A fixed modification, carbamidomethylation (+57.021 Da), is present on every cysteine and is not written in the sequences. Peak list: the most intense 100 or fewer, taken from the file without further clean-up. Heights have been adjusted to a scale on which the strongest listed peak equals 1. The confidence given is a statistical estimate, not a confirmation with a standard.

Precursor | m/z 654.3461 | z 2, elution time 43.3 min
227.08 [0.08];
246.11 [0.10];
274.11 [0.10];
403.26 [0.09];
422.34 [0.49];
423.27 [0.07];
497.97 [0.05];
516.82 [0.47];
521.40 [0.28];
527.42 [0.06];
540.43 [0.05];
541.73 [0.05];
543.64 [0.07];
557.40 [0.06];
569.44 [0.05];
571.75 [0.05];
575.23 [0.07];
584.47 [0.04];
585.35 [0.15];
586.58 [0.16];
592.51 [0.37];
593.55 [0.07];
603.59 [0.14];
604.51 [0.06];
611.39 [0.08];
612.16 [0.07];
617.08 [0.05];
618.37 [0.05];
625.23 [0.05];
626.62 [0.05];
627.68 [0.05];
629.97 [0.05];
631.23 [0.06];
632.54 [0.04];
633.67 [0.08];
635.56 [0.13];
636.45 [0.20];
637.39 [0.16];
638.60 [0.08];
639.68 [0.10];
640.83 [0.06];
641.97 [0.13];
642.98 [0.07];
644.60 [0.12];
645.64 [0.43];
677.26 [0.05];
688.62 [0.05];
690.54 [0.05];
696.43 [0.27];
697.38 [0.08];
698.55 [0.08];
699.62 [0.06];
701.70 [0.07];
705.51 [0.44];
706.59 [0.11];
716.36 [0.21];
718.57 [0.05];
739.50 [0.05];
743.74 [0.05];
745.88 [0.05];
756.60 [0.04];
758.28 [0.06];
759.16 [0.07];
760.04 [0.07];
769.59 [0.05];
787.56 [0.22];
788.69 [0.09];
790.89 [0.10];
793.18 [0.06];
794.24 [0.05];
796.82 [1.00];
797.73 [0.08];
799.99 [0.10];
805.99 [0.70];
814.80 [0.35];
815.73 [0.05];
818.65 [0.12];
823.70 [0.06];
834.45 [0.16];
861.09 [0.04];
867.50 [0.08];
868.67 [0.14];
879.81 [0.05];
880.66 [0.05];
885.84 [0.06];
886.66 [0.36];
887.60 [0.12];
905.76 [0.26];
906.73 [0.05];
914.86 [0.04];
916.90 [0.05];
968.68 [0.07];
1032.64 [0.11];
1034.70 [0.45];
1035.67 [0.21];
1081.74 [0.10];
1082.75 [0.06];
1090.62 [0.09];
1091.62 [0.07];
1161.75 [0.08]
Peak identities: 516.82 y4, 644.60 y5 +K, 818.65 y7 +SS, 1034.70 y9 +ES, 274.11 b3 +SEG, 1161.75 b11, 626.62 y5-H2O, 636.45 a7, 403.26 b4 or y3, 905.76 y8 or b9, 645.64 parent-H2O²⁺, 1035.67 y9 iso1
Best hit: SEGESSSKLKQK (probable)
Molecular formula: C53H94N16O22
Monoisotopic mass: 1306.6729 Da
Bonds covered: 5 of 11
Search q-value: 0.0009
Source protein: Protein Hook homolog 1 (Hook1, Q8BIL5)
Species: Mus musculus
Observed mass: 1306.678 Da
Residues the ladder does not order: S1-G3, E4-S5, L9-Q11

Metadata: The sample analysed here came from Mus musculus. Peptides were produced with trypsin as the protease. Measurements were performed with LTQ Orbitrap Velos as the instrument. MS2 resolution: low (0.5 m/z tolerance).